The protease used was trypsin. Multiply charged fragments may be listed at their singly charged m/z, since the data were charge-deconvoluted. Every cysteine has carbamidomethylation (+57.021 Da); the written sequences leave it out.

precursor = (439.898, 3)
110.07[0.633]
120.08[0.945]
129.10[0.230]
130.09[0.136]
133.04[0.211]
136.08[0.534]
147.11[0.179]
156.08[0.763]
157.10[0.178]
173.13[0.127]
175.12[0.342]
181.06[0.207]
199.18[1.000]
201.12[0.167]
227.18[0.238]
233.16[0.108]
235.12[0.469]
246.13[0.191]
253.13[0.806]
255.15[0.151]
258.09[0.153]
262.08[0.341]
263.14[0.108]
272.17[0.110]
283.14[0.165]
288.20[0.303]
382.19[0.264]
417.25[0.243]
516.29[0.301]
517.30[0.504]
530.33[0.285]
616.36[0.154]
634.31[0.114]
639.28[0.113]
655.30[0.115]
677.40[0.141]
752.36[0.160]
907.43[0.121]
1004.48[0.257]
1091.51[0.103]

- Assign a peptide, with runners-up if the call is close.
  {"LLSPCLHMLPH": "firm, 99%"}

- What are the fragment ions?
  Imm-H = 110.07, Imm-C(cam) = 133.04, y1 = 156.08, a2 = 199.18, b2 = 227.18, y2-H2O = 235.12, y2 = 253.13, LHM internal = 382.19, y5 = 634.31, PCLHM internal = 639.28, PCLHML internal = 752.36, y7 = 907.43, y8 = 1004.48, y9 = 1091.51

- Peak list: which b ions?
  b2.